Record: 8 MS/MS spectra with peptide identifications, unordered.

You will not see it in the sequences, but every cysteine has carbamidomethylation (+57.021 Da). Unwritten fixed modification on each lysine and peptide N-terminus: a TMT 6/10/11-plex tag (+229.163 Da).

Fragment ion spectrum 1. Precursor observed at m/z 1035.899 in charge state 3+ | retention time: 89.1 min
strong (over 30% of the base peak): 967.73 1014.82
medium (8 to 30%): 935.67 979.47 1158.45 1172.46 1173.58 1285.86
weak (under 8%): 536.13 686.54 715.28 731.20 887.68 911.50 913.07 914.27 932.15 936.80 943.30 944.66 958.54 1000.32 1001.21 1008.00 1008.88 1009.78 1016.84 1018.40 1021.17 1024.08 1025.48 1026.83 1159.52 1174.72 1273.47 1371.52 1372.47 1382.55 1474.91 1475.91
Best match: LSVSVTQLDPKEEELSLQDITM(ox)R [0.90]
Share of listed intensity explained: 40%; Precursor neutral mass: 3104.675 Da
Assignments:
- 536.13: y4
- 943.30: b13²⁺
- 944.66: b7
- 958.54: y14-H2O²⁺
- 967.73: y14²⁺
- 979.47: y8
- 1172.46: b9
- 1173.58: b9 M+1
- 1285.86: b19²⁺
- 1382.55: y22²⁺

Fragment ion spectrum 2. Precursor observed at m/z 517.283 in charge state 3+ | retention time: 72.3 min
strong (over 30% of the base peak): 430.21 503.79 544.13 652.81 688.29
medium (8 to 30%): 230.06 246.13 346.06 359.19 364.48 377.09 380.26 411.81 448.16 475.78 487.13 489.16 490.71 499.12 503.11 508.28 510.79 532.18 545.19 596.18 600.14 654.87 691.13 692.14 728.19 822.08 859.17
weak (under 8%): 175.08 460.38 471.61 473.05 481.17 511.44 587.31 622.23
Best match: EAGLQMFGQLAR [0.99]
Share of listed intensity explained: 73%; Precursor neutral mass: 1548.827 Da
Assignments:
- 175.08: y1
- 246.13: y2
- 346.06: y6²⁺
- 359.19: y3 or b1
- 411.81: y7²⁺
- 430.21: b6²⁺ or b2
- 475.78: y8²⁺
- 487.13: y4 or b3
- 503.79: b7²⁺
- 511.44: p-H2O³⁺
- 532.18: y9²⁺ or b8²⁺
- 544.13: y5
- 545.19: y5 M+1
- 596.18: y11²⁺ or b9²⁺
- 600.14: b4
- 652.81: b10²⁺
- 688.29: b11²⁺
- 691.13: y6
- 692.14: y6 M+1
- 728.19: b5
- 822.08: y7
- 859.17: b6

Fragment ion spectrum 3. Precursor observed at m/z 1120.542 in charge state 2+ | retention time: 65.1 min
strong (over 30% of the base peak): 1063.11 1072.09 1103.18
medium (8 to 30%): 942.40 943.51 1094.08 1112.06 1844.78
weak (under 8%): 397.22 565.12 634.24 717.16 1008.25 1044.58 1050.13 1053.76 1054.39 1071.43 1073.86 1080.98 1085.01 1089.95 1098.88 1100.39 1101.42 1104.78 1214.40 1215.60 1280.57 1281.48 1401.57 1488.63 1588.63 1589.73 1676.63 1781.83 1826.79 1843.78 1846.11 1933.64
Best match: S(ph)PASTSSVNGTPGSQLSTPR [0.90]
Share of listed intensity explained: 8%; Precursor neutral mass: 2239.069 Da
Assignments:
- 397.22: b1
- 634.24: b4-H2O
- 942.40: y9
- 1280.57: b11-H2O
- 1281.48: b11-NH3
- 1826.79: y19-NH3

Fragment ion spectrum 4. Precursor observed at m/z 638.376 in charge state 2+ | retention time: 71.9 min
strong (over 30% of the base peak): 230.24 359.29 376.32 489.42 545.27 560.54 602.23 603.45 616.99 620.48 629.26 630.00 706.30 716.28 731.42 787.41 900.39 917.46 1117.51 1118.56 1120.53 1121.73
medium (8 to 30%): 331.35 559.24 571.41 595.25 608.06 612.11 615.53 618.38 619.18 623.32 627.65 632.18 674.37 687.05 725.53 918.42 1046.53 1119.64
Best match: EWGNALK [0.99]
Share of listed intensity explained: 48%; Precursor neutral mass: 1274.737 Da
Assignments:
- 331.35: a1
- 359.29: b1
- 376.32: y1
- 489.42: y2
- 545.27: b2
- 560.54: y3
- 602.23: b3
- 629.26: p-H2O²⁺
- 674.37: y4
- 716.28: b4
- 731.42: y5
- 787.41: b5
- 900.39: b6
- 917.46: y6
- 918.42: y6 M+1

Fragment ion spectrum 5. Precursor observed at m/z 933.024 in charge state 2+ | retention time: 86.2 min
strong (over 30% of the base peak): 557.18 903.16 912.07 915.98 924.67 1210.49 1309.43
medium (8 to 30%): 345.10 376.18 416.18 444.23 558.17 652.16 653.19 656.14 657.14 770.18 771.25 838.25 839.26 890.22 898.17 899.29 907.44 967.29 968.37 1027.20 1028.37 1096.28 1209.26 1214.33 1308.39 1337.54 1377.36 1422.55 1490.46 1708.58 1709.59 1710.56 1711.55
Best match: DVIVNQEGEYIK [0.99]
Share of listed intensity explained: 50%; Precursor neutral mass: 1864.033 Da
Assignments:
- 345.10: b1
- 376.18: y1
- 416.18: a2
- 444.23: b2
- 557.18: b3
- 558.17: b3 M+1
- 652.16: y3
- 653.19: y3 M+1
- 656.14: b4
- 657.14: b4 M+1
- 770.18: b5
- 838.25: y5
- 898.17: b6
- 899.29: b6 M+1
- 924.67: p-NH3²⁺
- 967.29: y6
- 1027.20: b7
- 1209.26: y8
- 1308.39: y9

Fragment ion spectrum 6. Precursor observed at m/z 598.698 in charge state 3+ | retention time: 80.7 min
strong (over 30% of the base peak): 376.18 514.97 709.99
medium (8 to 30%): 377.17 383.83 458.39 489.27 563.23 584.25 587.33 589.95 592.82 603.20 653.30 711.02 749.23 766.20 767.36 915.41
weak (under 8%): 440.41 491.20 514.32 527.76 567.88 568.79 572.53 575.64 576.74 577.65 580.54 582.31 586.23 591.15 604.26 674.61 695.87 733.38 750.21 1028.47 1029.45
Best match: LTTEQILYNIK [0.99]
Share of listed intensity explained: 77%; Precursor neutral mass: 1793.072 Da
Assignments:
- 376.18: y1
- 377.17: y1 M+1
- 383.83: y4²⁺
- 440.41: y5²⁺
- 458.39: b6²⁺
- 489.27: y2
- 514.97: b7²⁺
- 586.23: y3-NH3
- 587.33: b8-H2O²⁺
- 592.82: p-H2O³⁺
- 603.20: y3
- 604.26: y3 M+1
- 653.30: b9²⁺
- 709.99: b10²⁺
- 749.23: y4-NH3
- 750.21: y4-NH3 M+1
- 766.20: y4
- 915.41: b6
- 1028.47: b7

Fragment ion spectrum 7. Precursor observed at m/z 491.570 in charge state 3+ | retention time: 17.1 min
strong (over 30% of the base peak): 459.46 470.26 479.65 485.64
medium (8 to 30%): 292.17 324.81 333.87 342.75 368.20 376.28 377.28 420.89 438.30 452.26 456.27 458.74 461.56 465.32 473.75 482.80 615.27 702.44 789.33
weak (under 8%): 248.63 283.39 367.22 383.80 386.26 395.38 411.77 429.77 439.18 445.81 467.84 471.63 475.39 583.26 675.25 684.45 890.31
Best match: HESTSSYNYR [0.99]
Share of listed intensity explained: 28%; Precursor neutral mass: 1471.688 Da
Assignments:
- 248.63: b2²⁺
- 292.17: b3²⁺
- 342.75: b4²⁺ or y5-H2O²⁺
- 367.22: b1
- 395.38: y6²⁺
- 420.89: b6-H2O²⁺
- 429.77: b6²⁺
- 445.81: y7²⁺
- 452.26: y3
- 485.64: p-H2O³⁺
- 583.26: b3
- 615.27: y4
- 684.45: b4
- 702.44: y5
- 789.33: y6
- 890.31: y7

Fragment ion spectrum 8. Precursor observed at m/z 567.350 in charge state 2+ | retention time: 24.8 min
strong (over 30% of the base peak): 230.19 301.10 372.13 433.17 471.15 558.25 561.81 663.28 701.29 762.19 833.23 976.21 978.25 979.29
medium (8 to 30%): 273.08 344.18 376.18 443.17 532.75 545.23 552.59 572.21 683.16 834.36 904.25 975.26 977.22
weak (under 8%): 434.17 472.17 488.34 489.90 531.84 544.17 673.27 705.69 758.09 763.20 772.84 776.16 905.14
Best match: AAVTEGK [0.98]
Share of listed intensity explained: 66%; Precursor neutral mass: 1132.685 Da
Assignments:
- 273.08: a1
- 301.10: b1
- 344.18: a2
- 372.13: b2
- 376.18: y1
- 433.17: y2
- 434.17: y2 M+1
- 443.17: a3
- 471.15: b3
- 472.17: b3 M+1
- 545.23: y3-NH3
- 558.25: p-H2O²⁺
- 572.21: b4
- 663.28: y4
- 673.27: a5
- 683.16: b5-H2O
- 701.29: b5
- 762.19: y5
- 763.20: y5 M+1
- 833.23: y6
- 834.36: y6 M+1

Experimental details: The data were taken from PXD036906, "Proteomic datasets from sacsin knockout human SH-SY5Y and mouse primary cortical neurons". Material from Mus musculus was analysed. Protein digestion was performed with trypsin. Fragmentation was done with CID. Fragment masses are of low resolution, good to about 0.5 m/z.